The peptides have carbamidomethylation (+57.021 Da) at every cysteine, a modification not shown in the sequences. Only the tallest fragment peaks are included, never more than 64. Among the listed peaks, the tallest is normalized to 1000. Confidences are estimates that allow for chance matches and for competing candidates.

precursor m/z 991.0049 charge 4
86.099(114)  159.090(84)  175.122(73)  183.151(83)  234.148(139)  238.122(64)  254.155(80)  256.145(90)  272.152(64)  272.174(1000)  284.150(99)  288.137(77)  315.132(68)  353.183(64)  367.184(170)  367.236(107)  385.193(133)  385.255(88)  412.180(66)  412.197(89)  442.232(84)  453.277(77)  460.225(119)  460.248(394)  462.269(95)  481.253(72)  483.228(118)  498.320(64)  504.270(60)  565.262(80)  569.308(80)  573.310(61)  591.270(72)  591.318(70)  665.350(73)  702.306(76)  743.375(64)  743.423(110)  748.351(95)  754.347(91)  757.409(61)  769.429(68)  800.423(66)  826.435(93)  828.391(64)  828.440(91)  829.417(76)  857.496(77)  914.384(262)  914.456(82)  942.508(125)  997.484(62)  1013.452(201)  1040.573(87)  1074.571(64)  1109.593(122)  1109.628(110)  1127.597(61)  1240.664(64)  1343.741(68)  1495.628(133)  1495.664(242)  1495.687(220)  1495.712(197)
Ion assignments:
mz,ion
159.090,immonium W
234.148,y2
254.155,b3-18
315.132,int ANE
367.236,b4-18
412.197,int QPW
442.232,y4-18
460.248,y4
498.320,b5
591.270,y5
754.347,y6
757.409,b8
826.435,b9-18
914.384,y7
1013.452,y8
1040.573,b11
1109.593,b12-18
1127.597,b12
1240.664,b13
1495.664,y13
Best candidate: LASLIDGSSPVSILVWTTQPWTIPANEAVCYMPESK (good)
PTMs: only the fixed ones; Calculated monoisotopic mass: 3959.9689 Da; Share of listed intensity explained: 33%; Cleavages seen: 12 of 35; Species: Homo sapiens; Residues the ladder does not order: L1-I5, D6-S8, S9-V11, L14-I23, P24-A28, P33-E34, S35-K36

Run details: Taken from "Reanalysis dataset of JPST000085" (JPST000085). Species sampled: Homo sapiens. The digest was prepared with trypsin. Spectra were acquired on TripleTOF 5600.